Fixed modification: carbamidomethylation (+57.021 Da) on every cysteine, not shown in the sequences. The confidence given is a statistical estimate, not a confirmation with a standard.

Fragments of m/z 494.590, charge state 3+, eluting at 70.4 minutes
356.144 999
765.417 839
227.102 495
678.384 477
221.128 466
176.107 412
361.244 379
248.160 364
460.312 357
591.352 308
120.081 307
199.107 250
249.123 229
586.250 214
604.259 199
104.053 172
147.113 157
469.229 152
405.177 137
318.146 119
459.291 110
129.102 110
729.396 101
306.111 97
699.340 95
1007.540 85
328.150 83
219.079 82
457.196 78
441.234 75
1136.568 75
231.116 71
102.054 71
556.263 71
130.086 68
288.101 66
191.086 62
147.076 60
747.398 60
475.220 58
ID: FTPEEISSMVLTK
Match probability: 99%
Next best: -
Molecular formula: C66H108N14O22S
Bonds covered: 10 of 12
Protein's organism: Sordaria macrospora
Observed mass: 1480.748 Da
Residues whose order the peaks leave open: F1-T2, P3-E4
Assignments:
356.144: internal-PEE
765.417: y7
227.102: internal-PE
678.384: y6
221.128: a2
361.244: y3
248.160: y2
460.312: y4
591.352: y5
120.081: imm F
199.107: internal-TP
249.123: b2
586.250: b5-H2O
604.259: b5
104.053: imm M
147.113: y1
469.229: internal-PEEI
405.177: internal-SSMV
318.146: internal-SMV
129.102: y1-H2O
306.111: internal-SSM
699.340: b6-H2O
1007.540: y9
328.150: internal-TPE
219.079: internal-SM
231.116: internal-MV
102.054: imm E
556.263: internal-PEEIS
130.086: y1-NH3
288.101: internal-SSM-H2O
191.086: internal-SM-CO
747.398: y7-H2O
475.220: b4

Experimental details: Species: Sordaria macrospora. Proteins were subjected to digestion with trypsin.